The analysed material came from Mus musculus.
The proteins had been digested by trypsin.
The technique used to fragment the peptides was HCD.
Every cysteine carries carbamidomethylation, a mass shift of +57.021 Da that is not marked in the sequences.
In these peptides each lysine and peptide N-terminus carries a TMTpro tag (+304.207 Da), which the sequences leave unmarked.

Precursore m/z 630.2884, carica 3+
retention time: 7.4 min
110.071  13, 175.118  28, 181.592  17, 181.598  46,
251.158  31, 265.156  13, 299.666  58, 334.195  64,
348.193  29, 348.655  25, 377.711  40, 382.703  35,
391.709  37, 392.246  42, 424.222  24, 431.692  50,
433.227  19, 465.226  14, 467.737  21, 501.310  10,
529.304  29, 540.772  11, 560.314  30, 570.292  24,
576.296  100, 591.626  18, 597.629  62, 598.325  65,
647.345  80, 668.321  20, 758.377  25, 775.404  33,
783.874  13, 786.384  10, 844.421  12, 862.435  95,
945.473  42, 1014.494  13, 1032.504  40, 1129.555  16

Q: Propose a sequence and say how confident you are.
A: SHS[+79.9663]PSM[+15.9949]SQSGSQLR
Estimated confidence: high

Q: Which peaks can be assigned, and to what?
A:
- 175.118: y1
- 560.314: y5
- 647.345: y6
- 775.404: y7
- 862.435: y8
- 392.246: b1
- 529.304: b2
- 265.156: b2^2
- 348.655: b3^2
- 758.377: y7-NH3
- 844.421: y8-H2O
- 945.473: y9-CH4SO
- 1032.504: y10-CH4SO
- 1129.555: y11-CH4SO
- 598.325: b3-H3PO4
- 299.666: b3-H3PO4^2
- 348.193: b4-H3PO4^2
- 391.709: b5-H3PO4^2
- 431.692: b5-H2O^2
- 465.226: b6-H3PO4^2
- 501.310: a2
- 597.629: precursor-H3PO4^3
- 110.071: immonium H

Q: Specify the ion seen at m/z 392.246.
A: m/z 392.246 represents b1, namely the first residue (S), charge 1+.